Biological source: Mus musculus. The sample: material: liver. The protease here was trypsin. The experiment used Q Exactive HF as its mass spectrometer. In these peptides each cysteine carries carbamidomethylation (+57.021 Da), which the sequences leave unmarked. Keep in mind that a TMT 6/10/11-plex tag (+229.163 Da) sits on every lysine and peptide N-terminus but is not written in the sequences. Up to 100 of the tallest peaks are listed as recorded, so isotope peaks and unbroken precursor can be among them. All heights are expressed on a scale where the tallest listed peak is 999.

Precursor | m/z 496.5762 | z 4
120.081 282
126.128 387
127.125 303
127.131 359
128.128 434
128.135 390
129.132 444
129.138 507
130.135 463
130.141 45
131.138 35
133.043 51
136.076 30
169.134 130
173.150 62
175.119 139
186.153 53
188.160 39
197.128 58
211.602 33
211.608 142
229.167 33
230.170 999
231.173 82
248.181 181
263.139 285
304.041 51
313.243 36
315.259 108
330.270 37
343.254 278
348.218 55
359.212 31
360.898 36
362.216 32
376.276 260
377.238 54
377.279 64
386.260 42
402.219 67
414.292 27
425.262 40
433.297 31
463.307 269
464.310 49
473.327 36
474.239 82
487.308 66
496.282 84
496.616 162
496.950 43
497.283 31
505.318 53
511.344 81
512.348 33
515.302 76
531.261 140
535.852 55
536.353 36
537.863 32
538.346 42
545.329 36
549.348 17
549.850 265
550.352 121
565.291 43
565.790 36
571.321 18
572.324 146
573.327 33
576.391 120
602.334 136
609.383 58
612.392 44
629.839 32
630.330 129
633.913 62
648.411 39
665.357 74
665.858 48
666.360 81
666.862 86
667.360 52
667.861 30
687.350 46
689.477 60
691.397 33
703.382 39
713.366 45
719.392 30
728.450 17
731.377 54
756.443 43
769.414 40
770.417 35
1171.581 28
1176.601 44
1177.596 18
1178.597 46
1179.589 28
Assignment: LPATEKPVLLSK [99%]
Mods: only the fixed ones; Formula: C84[13C]12H166N17[15N]3O23; Calculated mass: 1982.2748 Da; Explained intensity: 58%; Bond coverage: 8 of 11; Residues the ladder does not order: P2-A3, E5-K6, P7-V8
Peak annotations: 376.276 -> y1, 463.307 -> y2, 576.391 -> y3, 689.477 -> y4, 343.254 -> b1, 511.344 -> b3, 612.392 -> b4, 549.850 -> b6^2+, 386.260 -> y5-NH3^2+, 315.259 -> a1, 756.443 -> internal PATEK, 230.170 -> whole tag, 126.128 -> reporter ion, 127.125 -> reporter ion, 127.131 -> reporter ion, 128.128 -> reporter ion, 128.135 -> reporter ion, 129.132 -> reporter ion, 129.138 -> reporter ion, 130.135 -> reporter ion, 130.141 -> reporter ion, 131.138 -> reporter ion, 231.173 -> whole tag isotope, 377.279 -> y1 isotope, 464.310 -> y2 isotope, 512.348 -> b3 isotope, 550.352 -> b6^2+ isotope